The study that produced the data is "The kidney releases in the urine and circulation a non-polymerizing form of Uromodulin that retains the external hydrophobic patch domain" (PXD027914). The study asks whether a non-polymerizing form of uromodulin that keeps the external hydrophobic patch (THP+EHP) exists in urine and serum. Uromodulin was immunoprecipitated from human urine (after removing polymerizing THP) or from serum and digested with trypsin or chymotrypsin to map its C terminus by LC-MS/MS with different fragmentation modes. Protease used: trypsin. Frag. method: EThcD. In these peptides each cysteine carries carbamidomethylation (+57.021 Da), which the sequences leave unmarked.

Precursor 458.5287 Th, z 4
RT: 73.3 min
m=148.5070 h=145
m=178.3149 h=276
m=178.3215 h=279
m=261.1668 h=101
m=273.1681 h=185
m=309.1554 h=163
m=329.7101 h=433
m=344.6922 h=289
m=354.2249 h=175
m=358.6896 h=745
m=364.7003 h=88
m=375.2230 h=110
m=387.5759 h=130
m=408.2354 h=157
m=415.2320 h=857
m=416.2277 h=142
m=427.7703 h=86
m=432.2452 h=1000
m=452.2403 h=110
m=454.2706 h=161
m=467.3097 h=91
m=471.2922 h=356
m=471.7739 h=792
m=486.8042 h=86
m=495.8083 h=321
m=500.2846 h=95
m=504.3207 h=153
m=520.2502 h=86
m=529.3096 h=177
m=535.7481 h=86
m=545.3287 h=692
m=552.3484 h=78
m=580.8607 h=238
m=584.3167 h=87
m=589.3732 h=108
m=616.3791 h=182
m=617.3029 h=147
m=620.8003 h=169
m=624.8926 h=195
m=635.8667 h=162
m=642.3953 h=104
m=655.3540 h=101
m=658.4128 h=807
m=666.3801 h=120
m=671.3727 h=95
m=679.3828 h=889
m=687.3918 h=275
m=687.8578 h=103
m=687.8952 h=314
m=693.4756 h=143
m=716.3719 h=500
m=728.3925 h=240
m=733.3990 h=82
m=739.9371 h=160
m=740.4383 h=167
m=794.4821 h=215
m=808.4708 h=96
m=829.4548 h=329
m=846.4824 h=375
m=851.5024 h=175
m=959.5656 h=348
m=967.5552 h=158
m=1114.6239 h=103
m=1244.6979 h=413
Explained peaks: 471.2922 = y4; 671.3727 = y6; 728.3925 = y7; 364.7003 = y7^2+; 584.3167 = z5; 655.3540 = z6; 739.9371 = z15^2+; 808.4708 = z16^2+; 495.8083 = b10^2+; 552.3484 = b11^2+; 580.8607 = b12^2+; 387.5759 = b12^3+; 616.3791 = b13^2+; 454.2706 = b14^3+; 354.2249 = c3; 467.3097 = c4; 693.4756 = c6; 504.3207 = c10^2+; 589.3732 = c12^2+; 624.8926 = c13^2+; 794.4821 = c16^2+; 851.5024 = c17^2+; 486.8042 = b10-H2O^2+; 740.4383 = z15^2+ M+1
Proposed peptide: KAHLLILGGSLGAEPLNK - 0.90
Theoretical neutral mass: 1830.0727 Da | Mass error: +7.1 ppm | Matched intensity: 24% | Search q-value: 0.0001 | Residues whose order the peaks leave open: K1-A2, L7-S10, P15-L16
Looks chimeric with: SRFEPVLIGIDK [z=3] - 375.2230 = y3; 432.2452 = y4; 520.2502 = b4; 545.3287 = y5; 617.3029 = b5; 658.4128 = y6; 716.3719 = b6; 829.4548 = b7